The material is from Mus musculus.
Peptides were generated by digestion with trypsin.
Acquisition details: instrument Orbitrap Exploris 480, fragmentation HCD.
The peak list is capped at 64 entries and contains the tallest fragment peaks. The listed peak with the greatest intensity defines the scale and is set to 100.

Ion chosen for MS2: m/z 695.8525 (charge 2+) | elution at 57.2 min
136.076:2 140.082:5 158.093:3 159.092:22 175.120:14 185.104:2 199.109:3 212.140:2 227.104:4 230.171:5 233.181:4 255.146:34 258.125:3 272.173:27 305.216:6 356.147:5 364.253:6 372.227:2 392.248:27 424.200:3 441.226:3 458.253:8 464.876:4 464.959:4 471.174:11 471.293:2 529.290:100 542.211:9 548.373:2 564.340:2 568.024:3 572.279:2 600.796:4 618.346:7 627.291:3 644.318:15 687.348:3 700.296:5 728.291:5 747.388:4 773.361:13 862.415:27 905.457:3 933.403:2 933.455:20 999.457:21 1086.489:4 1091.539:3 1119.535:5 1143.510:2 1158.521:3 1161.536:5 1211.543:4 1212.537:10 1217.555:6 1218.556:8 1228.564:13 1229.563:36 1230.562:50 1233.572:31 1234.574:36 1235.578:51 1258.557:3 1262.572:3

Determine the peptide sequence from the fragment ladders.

Charge 2+ and m/z 695.8525 put the neutral mass of the precursor at 1389.690 Da.

Reading the y ions from the C-terminus, with water plus a proton (19.018) as the start:
y1 175.120: +156.102 = R
y2 272.173: +97.053 = P
y3 458.253: +186.080 = W
y4 529.290: +71.037 = A
y5 644.318: +115.028 = D
y6 773.361: +129.043 = E
y8 999.457: +226.096 = tentatively E + P, order unknown
Between the last y ion and the whole peptide (MH+): 391.24 = S with the terminal +304.21

In the b series, reading runs from the N-terminus and begins at a proton (1.007):
b1 392.248: +391.241 = S with the terminal +304.21
b3 618.346: +226.098 = tentatively E + P, order unknown
b4 747.388: +129.042 = E
b5 862.415: +115.027 = D
b6 933.455: +71.040 = A
b7 1119.535: +186.080 = W
Whole peptide (MH+, less water) minus the last b ion: 253.15 = tentatively P + R, order unknown

That gives (tmtpro)-S{226.098}EDAWPR; these steps do not settle the rest.

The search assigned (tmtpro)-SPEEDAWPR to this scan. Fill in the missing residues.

Gap 226.098 -> PE (226.095)
The whole peptide comes to 1389.685 Da, against 1389.690 measured.

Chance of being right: 0.99
Peak annotations: 158.093 -> y1-NH3; 159.092 -> W immonium; 175.120 -> y1; 199.109 -> internal-PE-CO; 227.104 -> internal-PE; 255.146 -> y2-NH3; 258.125 -> internal-AW; 272.173 -> y2; 305.216 -> cleaved tag; 356.147 -> internal-PEE; 364.253 -> a1; 392.248 -> b1; 441.226 -> y3-NH3; 458.253 -> y3; 471.174 -> internal-PEED; 471.293 -> b2-H2O; 529.290 -> y4; 542.211 -> internal-PEEDA; 618.346 -> b3; 627.291 -> y5-NH3; 644.318 -> y5; 728.291 -> internal-PEEDAW; 747.388 -> b4; 773.361 -> y6; 862.415 -> b5; 905.457 -> a6; 933.455 -> b6; 999.457 -> y8; 1091.539 -> a7; 1119.535 -> b7